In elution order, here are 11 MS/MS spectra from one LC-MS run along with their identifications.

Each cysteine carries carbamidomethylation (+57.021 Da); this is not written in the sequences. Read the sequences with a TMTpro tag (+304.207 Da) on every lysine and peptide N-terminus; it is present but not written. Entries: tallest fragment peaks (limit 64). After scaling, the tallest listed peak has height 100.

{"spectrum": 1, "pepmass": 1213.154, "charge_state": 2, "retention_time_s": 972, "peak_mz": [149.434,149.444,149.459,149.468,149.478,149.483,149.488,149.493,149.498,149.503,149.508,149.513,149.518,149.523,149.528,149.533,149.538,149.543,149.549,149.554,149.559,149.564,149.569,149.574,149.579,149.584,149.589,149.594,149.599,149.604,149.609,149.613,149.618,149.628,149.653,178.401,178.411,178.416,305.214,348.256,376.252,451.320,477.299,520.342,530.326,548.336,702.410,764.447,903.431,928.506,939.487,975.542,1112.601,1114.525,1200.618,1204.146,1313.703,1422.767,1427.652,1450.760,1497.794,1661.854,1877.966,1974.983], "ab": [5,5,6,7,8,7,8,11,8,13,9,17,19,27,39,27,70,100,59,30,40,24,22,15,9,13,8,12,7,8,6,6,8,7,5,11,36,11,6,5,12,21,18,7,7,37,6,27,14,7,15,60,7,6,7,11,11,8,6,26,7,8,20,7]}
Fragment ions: 451.320 (y1) | 764.447 (y4) | 975.542 (y6) | 1112.601 (y7) | 1497.794 (y12) | 1877.966 (y16) | 939.487 (y16²⁺) | 376.252 (b1) | 477.299 (b2) | 548.336 (b3) | 702.410 (b5) | 928.506 (b7) | 1200.618 (b11) | 1313.703 (b12) | 1450.760 (b13) | 1661.854 (b15) | 1974.983 (b18) | 1422.767 (y11-H2O) | 530.326 (b3-H2O) | 348.256 (a1) | 520.342 (a3) | 1204.146 (parent-H2O²⁺) | 305.214 (tag ion)
Assignment: ATAPGPEGGGTLHPNPTDK - 0.99

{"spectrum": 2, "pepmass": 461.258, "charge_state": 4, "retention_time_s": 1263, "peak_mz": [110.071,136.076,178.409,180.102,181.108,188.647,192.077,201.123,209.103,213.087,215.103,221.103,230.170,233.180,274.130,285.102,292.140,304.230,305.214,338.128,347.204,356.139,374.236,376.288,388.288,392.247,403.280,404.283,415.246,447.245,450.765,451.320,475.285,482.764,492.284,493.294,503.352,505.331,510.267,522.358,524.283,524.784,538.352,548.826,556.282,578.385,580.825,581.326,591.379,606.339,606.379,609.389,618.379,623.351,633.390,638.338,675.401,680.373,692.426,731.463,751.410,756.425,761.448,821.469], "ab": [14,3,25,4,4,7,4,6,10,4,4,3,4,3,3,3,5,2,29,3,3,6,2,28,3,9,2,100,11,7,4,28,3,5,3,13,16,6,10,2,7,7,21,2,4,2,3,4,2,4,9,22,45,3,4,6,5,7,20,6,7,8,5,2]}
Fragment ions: 451.320 (y1) | 538.352 (y2) | 609.389 (y3) | 756.425 (y4) | 447.245 (y5²⁺) | 482.764 (y6²⁺) | 556.282 (y7²⁺) | 404.283 (b1) | 503.352 (b2) | 618.379 (b3) | 731.463 (b4) | 591.379 (y3-H2O) | 692.426 (y4-CH4SO) | 415.246 (y5-CH4SO²⁺) | 450.765 (y6-CH4SO²⁺) | 524.283 (y7-CH4SO²⁺) | 376.288 (a1) | 181.108 (AH-CO internal) | 209.103 (AH internal) | 215.103 (VD internal) | 285.102 (HM[+15.9949] internal) | 356.139 (M[+15.9949]AH internal) | 110.071 (immonium H) | 305.214 (tag ion) | 524.784 (y7-CH4SO²⁺ M+1)
Assignment: VVDLM[+15.9949]AHM[+15.9949]ASK - 0.99

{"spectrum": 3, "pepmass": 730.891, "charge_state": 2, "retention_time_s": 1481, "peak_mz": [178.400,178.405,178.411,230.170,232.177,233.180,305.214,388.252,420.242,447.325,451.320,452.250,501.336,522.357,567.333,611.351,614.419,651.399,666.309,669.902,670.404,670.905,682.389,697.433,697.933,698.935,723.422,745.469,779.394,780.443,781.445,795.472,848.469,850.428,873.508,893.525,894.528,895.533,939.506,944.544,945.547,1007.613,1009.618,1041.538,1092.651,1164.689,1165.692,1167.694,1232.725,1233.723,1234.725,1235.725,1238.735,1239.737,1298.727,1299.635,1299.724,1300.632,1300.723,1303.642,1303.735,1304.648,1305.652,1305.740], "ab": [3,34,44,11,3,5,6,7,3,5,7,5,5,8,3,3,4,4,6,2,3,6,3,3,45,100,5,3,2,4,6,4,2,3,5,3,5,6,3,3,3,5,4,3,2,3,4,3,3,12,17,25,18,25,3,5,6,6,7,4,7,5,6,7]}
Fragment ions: 451.320 (y1) | 611.351 (y2) | 682.389 (y3) | 795.472 (y4) | 1041.538 (y6) | 420.242 (b1) | 666.309 (b3) | 779.394 (b4) | 850.428 (b5) | 305.214 (tag ion)
Assignment: DMDLACK - 0.90

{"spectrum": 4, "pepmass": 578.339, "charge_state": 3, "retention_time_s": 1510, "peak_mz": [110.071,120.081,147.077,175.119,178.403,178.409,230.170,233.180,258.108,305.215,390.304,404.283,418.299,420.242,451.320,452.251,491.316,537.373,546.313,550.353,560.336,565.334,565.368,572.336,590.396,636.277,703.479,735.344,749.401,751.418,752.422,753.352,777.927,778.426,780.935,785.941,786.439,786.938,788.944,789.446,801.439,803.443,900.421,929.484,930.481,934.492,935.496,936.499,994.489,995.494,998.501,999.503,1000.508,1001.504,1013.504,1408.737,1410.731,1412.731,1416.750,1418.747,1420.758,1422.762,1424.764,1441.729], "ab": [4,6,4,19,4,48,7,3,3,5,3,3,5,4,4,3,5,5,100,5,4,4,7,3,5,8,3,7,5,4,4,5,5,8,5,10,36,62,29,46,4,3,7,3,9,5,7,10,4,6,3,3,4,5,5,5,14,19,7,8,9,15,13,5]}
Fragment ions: 175.119 (y1) | 753.352 (b4) | 900.421 (b5) | 1013.504 (b6) | 590.396 (y2-NH3) | 703.479 (y3-NH3) | 735.344 (b4-H2O) | 995.494 (b6-H2O) | 572.336 (parent-H2O³⁺) | 120.081 (immonium F) | 305.215 (tag ion)
Assignment: NCSSFLIKR - 0.90

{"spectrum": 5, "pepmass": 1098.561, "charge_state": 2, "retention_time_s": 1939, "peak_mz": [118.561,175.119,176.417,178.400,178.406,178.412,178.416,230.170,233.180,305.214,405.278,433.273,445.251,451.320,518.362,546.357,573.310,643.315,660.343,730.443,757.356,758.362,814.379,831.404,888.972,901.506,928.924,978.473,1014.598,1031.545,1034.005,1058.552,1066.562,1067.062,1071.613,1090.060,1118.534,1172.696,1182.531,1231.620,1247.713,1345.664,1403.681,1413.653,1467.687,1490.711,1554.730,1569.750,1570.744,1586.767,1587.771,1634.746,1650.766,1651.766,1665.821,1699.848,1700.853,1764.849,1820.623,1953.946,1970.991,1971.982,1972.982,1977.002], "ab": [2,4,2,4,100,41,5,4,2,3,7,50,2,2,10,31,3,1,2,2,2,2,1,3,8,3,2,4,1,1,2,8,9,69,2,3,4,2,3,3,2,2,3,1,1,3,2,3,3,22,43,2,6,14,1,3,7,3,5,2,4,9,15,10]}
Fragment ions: 175.119 (y1) | 445.251 (y4) | 573.310 (y6) | 660.343 (y7) | 831.404 (y9) | 978.473 (y10) | 1182.531 (y12) | 1650.766 (y17) | 433.273 (b1) | 546.357 (b2) | 730.443 (b4) | 901.506 (b6) | 1014.598 (b7) | 1071.613 (b8) | 643.315 (y7-NH3) | 757.356 (y8-NH3) | 814.379 (y9-NH3) | 1118.534 (y12-CH4SO) | 1231.620 (y13-CH4SO) | 1345.664 (y14-CH4SO) | 1586.767 (y17-CH4SO) | 1699.848 (y18-CH4SO) | 405.278 (a1) | 518.362 (a2) | 1066.562 (parent-CH4SO²⁺) | 305.214 (tag ion)
Assignment: QIPSGNLGM[+15.9949]FGNSGAAQAR - 0.99

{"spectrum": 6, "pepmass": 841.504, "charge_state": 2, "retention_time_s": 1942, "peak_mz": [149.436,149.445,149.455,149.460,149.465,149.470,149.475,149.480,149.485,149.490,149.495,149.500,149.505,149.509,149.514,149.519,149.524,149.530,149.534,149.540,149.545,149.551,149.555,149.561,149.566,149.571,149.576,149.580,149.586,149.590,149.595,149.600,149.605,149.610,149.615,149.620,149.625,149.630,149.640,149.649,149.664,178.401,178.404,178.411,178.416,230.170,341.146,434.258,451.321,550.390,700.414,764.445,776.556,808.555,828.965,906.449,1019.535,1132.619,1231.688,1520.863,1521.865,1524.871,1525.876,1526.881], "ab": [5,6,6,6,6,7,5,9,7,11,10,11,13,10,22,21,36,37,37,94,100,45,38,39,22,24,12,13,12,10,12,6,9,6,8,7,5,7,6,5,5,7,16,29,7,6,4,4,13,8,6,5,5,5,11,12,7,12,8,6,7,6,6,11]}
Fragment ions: 451.321 (y1) | 550.390 (y2) | 776.556 (y4) | 434.258 (b1) | 906.449 (b5) | 1019.535 (b6) | 1132.619 (b7) | 1231.688 (b8)
Assignment: EQTQDLIVK - 0.90

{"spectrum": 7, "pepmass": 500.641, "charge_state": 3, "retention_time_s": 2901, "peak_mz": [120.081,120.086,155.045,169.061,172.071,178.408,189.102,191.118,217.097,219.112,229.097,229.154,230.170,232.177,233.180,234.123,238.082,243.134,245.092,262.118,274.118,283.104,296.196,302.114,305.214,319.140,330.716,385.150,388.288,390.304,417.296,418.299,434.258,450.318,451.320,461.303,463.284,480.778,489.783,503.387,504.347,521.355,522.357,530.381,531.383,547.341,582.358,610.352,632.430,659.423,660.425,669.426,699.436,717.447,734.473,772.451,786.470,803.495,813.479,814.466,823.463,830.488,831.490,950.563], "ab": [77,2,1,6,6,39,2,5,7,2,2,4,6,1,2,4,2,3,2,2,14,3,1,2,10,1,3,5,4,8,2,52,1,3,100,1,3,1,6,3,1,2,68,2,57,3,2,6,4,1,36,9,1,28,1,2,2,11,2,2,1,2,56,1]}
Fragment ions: 451.320 (y1) | 522.357 (y2) | 669.426 (y3) | 418.299 (b1) | 531.383 (b2) | 660.425 (b3) | 717.447 (b4) | 831.490 (b5) | 504.347 (y2-H2O) | 823.463 (y5-NH3) | 699.436 (b4-H2O) | 813.479 (b5-H2O) | 814.466 (b5-NH3) | 390.304 (a1) | 503.387 (a2) | 632.430 (a3) | 803.495 (a5) | 172.071 (GN internal) | 191.118 (FA-CO internal) | 219.112 (FA internal) | 234.123 (NF-CO internal) | 243.134 (LE internal) | 262.118 (NF internal) | 319.140 (GNF internal) | 120.081 (immonium F) | 305.214 (tag ion)
Assignment: LLEGNFAK - 0.99

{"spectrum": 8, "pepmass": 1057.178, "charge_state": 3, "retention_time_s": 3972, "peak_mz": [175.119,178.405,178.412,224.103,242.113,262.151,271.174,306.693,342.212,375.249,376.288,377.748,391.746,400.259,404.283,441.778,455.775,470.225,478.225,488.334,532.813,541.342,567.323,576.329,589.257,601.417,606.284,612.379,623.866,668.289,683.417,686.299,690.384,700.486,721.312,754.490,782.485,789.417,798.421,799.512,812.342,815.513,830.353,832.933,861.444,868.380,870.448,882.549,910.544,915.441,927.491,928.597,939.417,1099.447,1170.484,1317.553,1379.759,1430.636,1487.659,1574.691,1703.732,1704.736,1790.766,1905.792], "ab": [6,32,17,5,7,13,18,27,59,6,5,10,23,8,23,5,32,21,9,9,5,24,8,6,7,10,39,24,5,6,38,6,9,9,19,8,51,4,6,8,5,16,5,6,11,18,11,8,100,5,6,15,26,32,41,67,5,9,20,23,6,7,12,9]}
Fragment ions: 175.119 (y1) | 262.151 (y2) | 478.225 (y4) | 606.284 (y5) | 721.312 (y6) | 868.380 (y7) | 939.417 (y8) | 1099.447 (y9) | 1170.484 (y10) | 1317.553 (y11) | 1430.636 (y12) | 1487.659 (y13) | 1574.691 (y14) | 1703.732 (y15) | 1790.766 (y16) | 1905.792 (y17) | 404.283 (b1) | 541.342 (b2) | 271.174 (b2²⁺) | 612.379 (b3) | 306.693 (b3²⁺) | 683.417 (b4) | 342.212 (b4²⁺) | 782.485 (b5) | 391.746 (b5²⁺) | 910.544 (b6) | 455.775 (b6²⁺) | 532.813 (b8²⁺) | 576.329 (b9²⁺) | 1379.759 (b11) | 690.384 (b11²⁺) | 798.421 (b13²⁺) | 870.448 (b15²⁺) | 589.257 (y5-NH3) | 567.323 (b9-H2O²⁺) | 623.866 (b10-H2O²⁺) | 789.417 (b13-H2O²⁺) | 832.933 (b14-H2O²⁺) | 861.444 (b15-H2O²⁺) | 376.288 (a1) | 754.490 (a5) | 882.549 (a6) | 224.103 (PGS-H2O internal) | 242.113 (PGS internal) | 470.225 (PGSLD internal) | 1704.736 (y15 M+1)
Assignment: VHAAVQPGSLDSESGIFACAFDQSESR - 0.99

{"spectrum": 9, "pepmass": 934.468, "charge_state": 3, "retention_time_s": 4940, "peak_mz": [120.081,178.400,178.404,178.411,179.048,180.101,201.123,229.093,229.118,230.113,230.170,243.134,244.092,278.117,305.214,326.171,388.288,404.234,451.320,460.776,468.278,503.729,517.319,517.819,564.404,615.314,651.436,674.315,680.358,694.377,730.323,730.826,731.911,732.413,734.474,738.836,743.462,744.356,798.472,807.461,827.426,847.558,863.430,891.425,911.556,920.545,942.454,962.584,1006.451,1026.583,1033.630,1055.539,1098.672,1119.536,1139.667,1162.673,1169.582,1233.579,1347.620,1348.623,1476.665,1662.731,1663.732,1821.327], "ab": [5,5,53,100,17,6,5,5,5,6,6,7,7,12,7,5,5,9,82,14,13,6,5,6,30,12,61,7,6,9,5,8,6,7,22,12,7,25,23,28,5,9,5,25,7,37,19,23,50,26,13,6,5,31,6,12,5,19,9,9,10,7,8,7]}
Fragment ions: 451.320 (y1) | 564.404 (y2) | 651.436 (y3) | 798.472 (y4) | 911.556 (y5) | 1026.583 (y6) | 1139.667 (y7) | 468.278 (b1) | 615.314 (b2) | 744.356 (b3) | 891.425 (b4) | 1006.451 (b5) | 1119.536 (b6) | 1233.579 (b7) | 1347.620 (b8) | 1476.665 (b9) | 1662.731 (b11) | 734.474 (y4-CH4SO) | 847.558 (y5-CH4SO) | 962.584 (y6-CH4SO) | 680.358 (b3-CH4SO) | 827.426 (b4-CH4SO) | 942.454 (b5-CH4SO) | 1055.539 (b6-CH4SO) | 1169.582 (b7-CH4SO) | 863.430 (a4) | 201.123 (SL internal) | 229.093 (NN internal) | 229.118 (DL internal) | 243.134 (EI internal) | 244.092 (NE internal) | 120.081 (immonium F) | 305.214 (tag ion) | 1348.623 (b8 M+1) | 1663.732 (b11 M+1)
Assignment: YM[+15.9949]EFDLNNEGEIDLM[+15.9949]SLK - 0.99

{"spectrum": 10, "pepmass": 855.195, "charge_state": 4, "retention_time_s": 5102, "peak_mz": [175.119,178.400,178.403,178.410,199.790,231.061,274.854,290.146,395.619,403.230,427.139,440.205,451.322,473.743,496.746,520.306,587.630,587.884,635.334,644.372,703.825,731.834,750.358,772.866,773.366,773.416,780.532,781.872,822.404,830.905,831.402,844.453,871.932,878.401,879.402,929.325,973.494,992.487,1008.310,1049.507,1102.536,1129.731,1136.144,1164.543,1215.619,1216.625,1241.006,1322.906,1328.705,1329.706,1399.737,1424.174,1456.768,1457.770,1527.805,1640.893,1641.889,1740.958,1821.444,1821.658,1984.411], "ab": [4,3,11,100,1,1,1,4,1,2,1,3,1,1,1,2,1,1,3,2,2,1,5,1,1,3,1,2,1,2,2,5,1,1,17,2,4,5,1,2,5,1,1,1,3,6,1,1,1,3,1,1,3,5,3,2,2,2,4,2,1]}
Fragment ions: 175.119 (y1) | 290.146 (y2) | 403.230 (y3) | 644.372 (y5) | 773.416 (y6) | 844.453 (y7) | 973.494 (y8) | 1102.536 (y9) | 1215.619 (y10) | 1328.705 (y11) | 1399.737 (y12) | 1456.768 (y13) | 1527.805 (y14) | 1640.893 (y15) | 520.306 (b2) | 635.334 (b3) | 750.358 (b4) | 879.402 (b5) | 992.487 (b6) | 1049.507 (b7) | 1164.543 (b8) | 1457.770 (y13 M+1) | 1641.889 (y15 M+1)
Assignment: SQDDEIGDGTTGVVVLAGALLEEAEQLLDR - 0.99

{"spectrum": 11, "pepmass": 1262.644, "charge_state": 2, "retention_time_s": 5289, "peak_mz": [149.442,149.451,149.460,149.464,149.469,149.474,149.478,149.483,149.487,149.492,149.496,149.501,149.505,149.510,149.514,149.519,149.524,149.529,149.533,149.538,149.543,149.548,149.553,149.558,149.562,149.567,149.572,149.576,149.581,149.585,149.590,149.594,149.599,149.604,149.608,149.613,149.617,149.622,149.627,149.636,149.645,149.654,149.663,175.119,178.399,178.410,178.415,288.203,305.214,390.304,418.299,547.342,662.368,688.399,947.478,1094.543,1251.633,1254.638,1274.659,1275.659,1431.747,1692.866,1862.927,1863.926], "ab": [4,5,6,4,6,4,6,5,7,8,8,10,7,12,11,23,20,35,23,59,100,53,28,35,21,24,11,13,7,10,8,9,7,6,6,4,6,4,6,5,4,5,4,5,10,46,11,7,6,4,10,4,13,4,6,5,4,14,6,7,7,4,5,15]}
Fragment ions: 175.119 (y1) | 288.203 (y2) | 688.399 (y6) | 1274.659 (y11) | 1862.927 (y17) | 418.299 (b1) | 547.342 (b2) | 662.368 (b3) | 947.478 (b6) | 1094.543 (b7) | 390.304 (a1) | 305.214 (tag ion) | 1275.659 (y11 M+1)
Assignment: IEDGNNFGVSIQEETVAELR - 0.90

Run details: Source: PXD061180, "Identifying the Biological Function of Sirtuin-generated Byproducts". Species: Homo sapiens. Conditions of this sample: strain: HCT116; material: cell lysate; extract: soluble fraction after 48-58 °C heat gradient; multiplexed treatments: water control, O-acetyl-ADP-ribose, ADP-ribose, nicotinamide, NAD, AMP (1 mM each). Proteins were digested with trypsin. The measurements used Orbitrap Fusion Lumos as the mass spectrometer and HCD for fragmentation.